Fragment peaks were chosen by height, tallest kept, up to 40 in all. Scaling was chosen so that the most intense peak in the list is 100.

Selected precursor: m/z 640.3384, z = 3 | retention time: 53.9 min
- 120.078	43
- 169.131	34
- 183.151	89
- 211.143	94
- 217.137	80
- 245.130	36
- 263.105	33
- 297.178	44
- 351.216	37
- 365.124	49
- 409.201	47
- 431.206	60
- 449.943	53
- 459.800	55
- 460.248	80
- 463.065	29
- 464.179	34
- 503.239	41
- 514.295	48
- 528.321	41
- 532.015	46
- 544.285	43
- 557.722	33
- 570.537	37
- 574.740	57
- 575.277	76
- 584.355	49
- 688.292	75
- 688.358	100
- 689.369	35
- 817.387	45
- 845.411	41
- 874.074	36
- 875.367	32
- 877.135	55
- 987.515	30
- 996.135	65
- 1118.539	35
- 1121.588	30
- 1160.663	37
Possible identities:
1. LMWLFGC(+57.02)PLLLDDVAR: fairly confident
Calculated mass: 1917.9845 Da | Precursor mass error: +4.6 ppm | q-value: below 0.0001 | Organism: Homo sapiens | Measured neutral mass: 1917.993 Da
Fragment annotation: imm F 120.08 | a2 217.14 | b2 245.13 | internal FGC(+57.02) 365.12 | b3 431.21 | y4 460.25 | b4 544.29 | y5 575.28 | y6 688.36 | b9 1118.54

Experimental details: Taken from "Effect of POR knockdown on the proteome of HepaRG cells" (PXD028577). The sample analysed here came from Homo sapiens. Conditions of this sample: strain: HepaRG; material: differentiated HepaRG cells; genotype: vector control. Cleaved with trypsin. Tandem mass spectra were obtained on 6550 iFunnel Q-TOF LC/MS.